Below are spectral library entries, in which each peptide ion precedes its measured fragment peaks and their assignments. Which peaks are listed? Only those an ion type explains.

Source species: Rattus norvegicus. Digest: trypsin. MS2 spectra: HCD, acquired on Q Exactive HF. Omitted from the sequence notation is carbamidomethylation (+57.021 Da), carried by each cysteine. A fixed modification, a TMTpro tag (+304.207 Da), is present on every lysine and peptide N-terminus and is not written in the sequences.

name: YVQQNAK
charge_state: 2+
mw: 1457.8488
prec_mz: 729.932
peak_mz: [136.076,228.134,243.109,257.124,305.214,356.193,440.283,442.204,451.320,468.278,522.357,539.351,567.346,619.373,636.400,667.410,695.405,746.447,747.431,764.459,795.468,823.463,875.490,892.521,909.512,937.506,991.586,1008.544]
intensity: [42,53,27,28,386,25,457,18,362,1000,236,122,403,26,211,47,263,31,69,96,33,146,79,73,32,148,79,66]
label: ["Imm-Y","internal VQ","internal QN","internal QQ","tag ion","internal VQQ","a1","internal QQNA","y1","b1","y2","a2","b2","y3-NH3","y3","a3","b3","y4-H2O","y4-NH3","y4","a4","b4","y5-NH3","y5","a5","b5","y6","b6"]
Probability: 99%

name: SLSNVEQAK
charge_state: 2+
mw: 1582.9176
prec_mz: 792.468
peak_mz: [201.124,305.214,364.252,392.246,451.320,477.336,487.320,505.331,522.358,592.363,633.389,650.416,678.410,688.395,706.406,761.447,777.479,779.458,805.475,878.526,906.524,934.516,1062.575,1079.601,1133.613,1192.682]
intensity: [50,751,209,801,1000,169,116,413,646,287,177,308,154,170,813,88,293,276,503,97,85,480,371,64,188,72]
label: ["internal LS","tag ion","a1","b1","y1","a2","b2-H2O","b2","y2","b3","y3-NH3","y3","a4","b4-H2O","b4","y4-H2O","a5","y4","b5","y5","a6","b6","b7","y7","b8","y8"]
Probability: 99%

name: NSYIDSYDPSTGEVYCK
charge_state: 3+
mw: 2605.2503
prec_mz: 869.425
peak_mz: [136.076,157.097,159.077,167.082,185.092,187.071,203.066,213.087,223.108,229.118,251.103,268.129,270.108,279.097,286.140,288.119,305.214,306.179,348.118,366.129,419.257,451.320,472.204,478.295,488.278,506.290,571.273,611.351,641.358,651.342,669.353,754.443,774.414,782.437,873.482,897.464,966.485,984.496,1059.546,1119.565,1129.549,1147.557,1262.586]
intensity: [911,112,149,209,185,112,75,58,133,98,82,232,95,87,134,215,291,79,59,82,311,1000,207,67,86,452,62,891,218,112,830,96,795,364,221,488,169,185,87,60,59,65,347]
label: ["Imm-Y","internal PS-CO","internal TG","internal PS-H2O","internal PS","internal GE","internal DS","internal DP","internal SY-CO","internal ID","internal SY","internal PST-H2O","internal TGE-H2O","internal YD","internal PST","internal TGE","tag ion","y2++","internal DSY-H2O","internal DSY","b1","y1","internal PSTGE","a2","b2-H2O","b2","internal PSTGEV","y2","a3","b3-H2O","b3","a4","y3","b4","y4","b5","b6-H2O","b6","y6","a7","b7-H2O","b7","b8"]
Probability: 99%

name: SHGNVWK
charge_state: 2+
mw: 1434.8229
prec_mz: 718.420
peak_mz: [305.215,364.251,392.247,408.199,451.320,501.311,511.296,529.307,586.328,637.400,672.376,700.370,736.468,771.444,799.439,850.511,907.532,985.519]
intensity: [1000,164,629,205,762,190,125,239,158,639,197,838,132,354,517,114,139,107]
label: ["tag ion","a1","b1","internal HGNV","y1","a2","b2-H2O","b2","b3","y2","a4","b4","y3","a5","b5","y4","y5","b6"]
Probability: 99%

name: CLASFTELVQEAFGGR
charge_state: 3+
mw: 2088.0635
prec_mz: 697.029
peak_mz: [120.081,158.093,175.119,203.103,213.087,215.114,228.134,230.114,231.098,232.140,240.098,258.108,272.135,289.162,305.214,329.145,419.204,436.230,437.250,465.245,507.268,550.334,578.329,621.372,636.310,649.366,708.404,718.388,736.398,746.358,747.340,764.369,855.472,863.437,865.456,883.467,966.504,976.522,984.515,1105.564,1113.557]
intensity: [1000,141,148,44,72,57,75,60,129,59,62,91,128,197,56,75,89,197,60,533,354,85,466,68,239,687,53,354,475,70,131,339,48,296,70,115,101,112,53,53,138]
label: ["Imm-F","y1-NH3","y1","internal TE-CO","internal TE-H2O","y2-NH3","internal VQ","internal QE-CO","internal TE","y2","internal QE-H2O","internal QE","y3-NH3","y3","tag ion","internal QEA","y4-NH3","y4","a1","b1","y5","a2","b2","a3","y6","b3","a4","b4-H2O","b4","y7-H2O","y7-NH3","y7","a5","y8","b5-H2O","b5","b6-H2O","y9","b6","y10","b7"]
Probability: 99%

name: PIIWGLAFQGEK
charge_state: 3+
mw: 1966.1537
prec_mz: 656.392
peak_mz: [120.081,143.118,159.092,171.113,186.087,191.118,219.113,242.150,244.108,276.134,305.214,357.192,374.219,451.320,487.356,515.351,562.352,580.363,600.441,628.435,637.384,747.435,748.415,765.442,786.520,814.515,871.536,912.513,984.620,1055.660]
intensity: [997,63,630,93,39,124,46,45,150,98,315,62,47,730,275,923,45,124,127,1000,566,37,135,89,50,105,780,40,87,44]
label: ["Imm-F","internal GL-CO","Imm-W","internal GL","internal QG","internal AF-CO","internal AF","internal GLA","internal WG","internal FQ","tag ion","internal IWG","y4-H2O++","y1","a2","b2","y2-H2O","y2","a3","b3","y3","y4-H2O","y4-NH3","y4","a4","b4","b5","y5","b6","b7"]
Probability: 99%